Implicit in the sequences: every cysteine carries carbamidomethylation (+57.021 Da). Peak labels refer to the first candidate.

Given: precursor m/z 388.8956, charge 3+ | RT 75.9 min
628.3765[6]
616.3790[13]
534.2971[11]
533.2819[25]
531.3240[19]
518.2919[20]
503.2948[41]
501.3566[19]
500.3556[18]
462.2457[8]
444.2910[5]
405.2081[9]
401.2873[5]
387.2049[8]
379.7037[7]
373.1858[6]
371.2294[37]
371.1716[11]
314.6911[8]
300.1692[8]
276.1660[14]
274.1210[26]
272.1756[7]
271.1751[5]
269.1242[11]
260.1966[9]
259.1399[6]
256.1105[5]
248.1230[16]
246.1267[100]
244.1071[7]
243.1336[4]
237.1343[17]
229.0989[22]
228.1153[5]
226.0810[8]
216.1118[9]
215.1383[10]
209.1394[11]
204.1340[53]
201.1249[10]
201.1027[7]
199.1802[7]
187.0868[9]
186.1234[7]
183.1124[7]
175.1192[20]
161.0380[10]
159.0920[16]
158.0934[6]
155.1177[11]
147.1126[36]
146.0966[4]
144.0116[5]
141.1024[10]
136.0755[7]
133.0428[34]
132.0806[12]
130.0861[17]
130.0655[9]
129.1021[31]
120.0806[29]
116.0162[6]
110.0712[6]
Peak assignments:
| m/z | ion |
|---|---|
| 175.12 | y1 |
| 276.17 | y2 |
| 405.21 | y3 |
| 518.29 | y4 |
| 237.13 | b2 |
| 534.30 | b5 |
| 158.09 | y1-NH3 |
| 259.14 | y2-NH3 |
| 209.14 | a2 |
| 110.07 | imm H |
Candidate: HVPSLILETR, 90%
Chemical formula: C52H89N15O15; Precursor mass error: -1.1 ppm; Bond coverage: 6 of 9; Organism: Mus musculus; Observed mass: 1163.665 Da

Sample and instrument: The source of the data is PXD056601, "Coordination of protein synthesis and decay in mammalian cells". The sample analysed here came from Mus musculus. Enzyme: trypsin. Spectra were recorded on Orbitrap Exploris 480 using HCD fragmentation.